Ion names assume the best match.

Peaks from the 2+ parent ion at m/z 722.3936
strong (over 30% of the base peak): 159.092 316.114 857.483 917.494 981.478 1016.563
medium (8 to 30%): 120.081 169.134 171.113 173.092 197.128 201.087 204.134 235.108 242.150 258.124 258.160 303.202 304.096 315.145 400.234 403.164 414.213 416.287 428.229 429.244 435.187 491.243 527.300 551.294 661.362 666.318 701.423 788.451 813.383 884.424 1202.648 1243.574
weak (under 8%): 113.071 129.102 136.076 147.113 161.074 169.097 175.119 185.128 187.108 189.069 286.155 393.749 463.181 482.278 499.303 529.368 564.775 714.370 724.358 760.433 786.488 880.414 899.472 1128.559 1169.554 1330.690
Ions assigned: 147.11 (y1 +K), 204.13 (y2 +G), 303.20 (y3 +V), 416.29 (y4 +L), 529.37 (y5 +I), 701.42 (y7 +GD), 788.45 (y8 +S), 917.49 (y9 +E), 1016.56 (y10 +V), 1202.65 (y11 +W), 1330.69 (y13 +GA), 171.11 (b2 +IG), 242.15 (b3 +A), 428.23 (b4 +W), 527.30 (b5 +V), 129.10 (y1-H2O), 187.11 (y2-NH3), 400.23 (a4), 499.30 (a5), 315.15 (internal-GAW), 414.21 (internal-GAWV), 159.09 (imm. W)
Sequences that fit:
- IGAWVESGDILVGK (firm)
Modifications: none
Elemental formula: C66H106N16O20
Theoretical neutral mass: 1442.7769 Da
Intensity explained: 38%
Bond coverage: 12 of 13
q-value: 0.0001
Species: Synechocystis sp.
Precursor neutral mass: 1442.773 Da

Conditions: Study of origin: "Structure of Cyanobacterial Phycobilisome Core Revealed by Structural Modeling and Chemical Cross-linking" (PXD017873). Organism of origin: Synechocystis sp. PCC 6803 substr. GT-S. The sample: treatment: BS3 chemical cross-linking. Digestion enzyme: trypsin. The mass spectrometer used for acquisition was Q Exactive HF.